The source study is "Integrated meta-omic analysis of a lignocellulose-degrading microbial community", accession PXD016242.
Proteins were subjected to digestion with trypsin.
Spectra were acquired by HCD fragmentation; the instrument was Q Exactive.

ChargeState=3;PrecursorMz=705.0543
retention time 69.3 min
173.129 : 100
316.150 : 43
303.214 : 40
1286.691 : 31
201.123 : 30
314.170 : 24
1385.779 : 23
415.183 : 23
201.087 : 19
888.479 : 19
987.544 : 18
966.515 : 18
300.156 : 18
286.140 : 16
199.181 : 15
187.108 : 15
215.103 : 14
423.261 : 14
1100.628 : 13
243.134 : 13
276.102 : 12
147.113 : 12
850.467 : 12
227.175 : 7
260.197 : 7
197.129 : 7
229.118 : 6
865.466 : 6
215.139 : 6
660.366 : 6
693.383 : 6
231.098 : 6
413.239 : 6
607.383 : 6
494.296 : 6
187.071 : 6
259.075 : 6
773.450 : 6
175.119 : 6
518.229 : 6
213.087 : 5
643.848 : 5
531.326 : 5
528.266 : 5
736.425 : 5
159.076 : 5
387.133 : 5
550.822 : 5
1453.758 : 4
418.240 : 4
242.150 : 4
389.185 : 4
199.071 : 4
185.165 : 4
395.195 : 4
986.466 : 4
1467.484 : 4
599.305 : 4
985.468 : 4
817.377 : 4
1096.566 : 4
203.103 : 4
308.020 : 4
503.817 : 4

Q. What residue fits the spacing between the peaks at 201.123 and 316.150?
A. Measured gap 115.027 versus residue mass 115.027: a match to aspartate (D).

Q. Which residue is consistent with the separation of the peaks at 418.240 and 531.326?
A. For a gap of 113.086, the match is leucine or isoleucine (L/I), with residue mass 113.084.

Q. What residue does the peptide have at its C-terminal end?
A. R, arginine.

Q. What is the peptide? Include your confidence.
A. SIDVAEIVGELVDLELDKR
Reliability: 0.99

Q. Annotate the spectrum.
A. {"a2": 173.129, "b3": 316.150, "y2": 303.214, "y11": 1286.691, "b2": 201.123, "internal-AEI": 314.170, "internal-DVAE": 415.183, "internal-AE": 201.087, "y7": 888.479, "y8": 987.544, "internal-DVA": 286.140, "internal-DV-28": 187.108, "internal-DV": 215.103, "y9": 1100.628, "internal-EI": 243.134, "internal-ID": 229.118, "internal-EI-28": 215.139, "y5": 660.366, "y12^2+": 693.383, "internal-VAEI": 413.239, "y6": 773.450, "y1": 175.119, "y11^2+": 643.848, "y4": 531.326, "y9^2+": 550.822, "y3": 418.240}
Probable co-eluting peptide: ADLEM[+15.9949]QIESLTEELAYLK, 3+, precursor 704.69. Ions: y1 147.113, b2 187.071, y2 260.197, b3 300.156, y3 423.261, y4 494.296, y5 607.383, y6 736.425, b7 817.377, y7 865.466, y8 966.515